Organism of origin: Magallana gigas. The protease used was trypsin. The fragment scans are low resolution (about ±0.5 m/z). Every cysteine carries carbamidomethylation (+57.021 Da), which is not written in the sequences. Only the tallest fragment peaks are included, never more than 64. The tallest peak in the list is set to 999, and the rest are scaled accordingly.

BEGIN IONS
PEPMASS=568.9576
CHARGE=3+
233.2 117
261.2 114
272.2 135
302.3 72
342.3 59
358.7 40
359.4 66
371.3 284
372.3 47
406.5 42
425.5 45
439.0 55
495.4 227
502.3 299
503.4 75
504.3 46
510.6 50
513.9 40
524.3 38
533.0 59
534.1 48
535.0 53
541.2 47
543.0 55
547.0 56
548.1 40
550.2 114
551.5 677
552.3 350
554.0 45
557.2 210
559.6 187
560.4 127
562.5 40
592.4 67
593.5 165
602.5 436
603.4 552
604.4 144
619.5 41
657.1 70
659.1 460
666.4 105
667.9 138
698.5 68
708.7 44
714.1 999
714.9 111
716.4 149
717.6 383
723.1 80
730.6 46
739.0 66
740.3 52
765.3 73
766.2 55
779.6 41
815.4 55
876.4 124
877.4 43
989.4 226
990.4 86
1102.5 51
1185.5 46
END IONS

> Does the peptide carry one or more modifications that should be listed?
No, nothing to report.

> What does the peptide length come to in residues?
A total of 15 residues.

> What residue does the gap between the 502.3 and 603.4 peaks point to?
It works out to 101.1, which fits threonine (T) (residue mass 101.0).

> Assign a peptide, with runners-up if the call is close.
FINEDGEALLTMVPR
Estimated confidence: almost certain, 99%

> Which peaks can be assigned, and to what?
233.2 is a2, 261.2 is b2, 272.2 is y2, 302.3 is y5^2+, 371.3 is y3, 372.3 is y3 M+1, 495.4 is b9^2+, 502.3 is y4, 503.4 is y4 M+1, 551.5 is b10^2+, 593.5 is b11-H2O^2+, 602.5 is b11^2+, 603.4 is y5, 604.4 is y5 M+1, 659.1 is b12-H2O^2+, 667.9 is b12^2+, 698.5 is y6-H2O, 714.1 is y13-H2O^2+, 716.4 is y6, 717.6 is b13^2+, 723.1 is y13^2+, 779.6 is y14^2+, 876.4 is b8, 877.4 is b8 M+1, 989.4 is b9, 990.4 is b9 M+1, 1102.5 is b10

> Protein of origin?
Integrin alpha first immunoglubulin-like domain-containing protein (A0A8W8MEH1), residues 894 to 908; it is shared, with other genes numbering 3.

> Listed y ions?
y2, y3, y4, y5, y6, y13 and y14.

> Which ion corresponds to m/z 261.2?
The peak at m/z 261.2 belongs to b2, i.e. the first 2 residues (FI), charge 1+.

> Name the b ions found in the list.
b2, b8, b9, b10, b11, b12 and b13.